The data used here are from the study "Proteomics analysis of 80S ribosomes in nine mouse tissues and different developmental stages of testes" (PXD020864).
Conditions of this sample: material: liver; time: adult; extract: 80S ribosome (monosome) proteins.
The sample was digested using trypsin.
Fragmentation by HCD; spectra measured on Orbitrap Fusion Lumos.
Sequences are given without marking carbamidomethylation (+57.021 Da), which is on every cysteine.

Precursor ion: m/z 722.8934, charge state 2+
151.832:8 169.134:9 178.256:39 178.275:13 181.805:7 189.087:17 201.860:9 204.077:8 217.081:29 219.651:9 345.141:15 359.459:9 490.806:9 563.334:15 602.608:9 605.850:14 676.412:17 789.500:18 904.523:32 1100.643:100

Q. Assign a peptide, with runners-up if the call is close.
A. SEQPVDILQIFR
Confidence: confident

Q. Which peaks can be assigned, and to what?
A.
- 189.087: a(2)
- 217.081: b(2)
- 345.141: b(3)
- 563.334: y(4)
- 605.850: y(10)-H2O++
- 676.412: y(5)
- 789.500: y(6)
- 904.523: y(7)
- 1100.643: y(9)

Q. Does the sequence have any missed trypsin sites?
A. Missed cleavages: none.

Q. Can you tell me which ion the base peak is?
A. Peak at m/z 1100.643, assigned y(9): the last 9 residues (PVDILQIFR), charge 1+.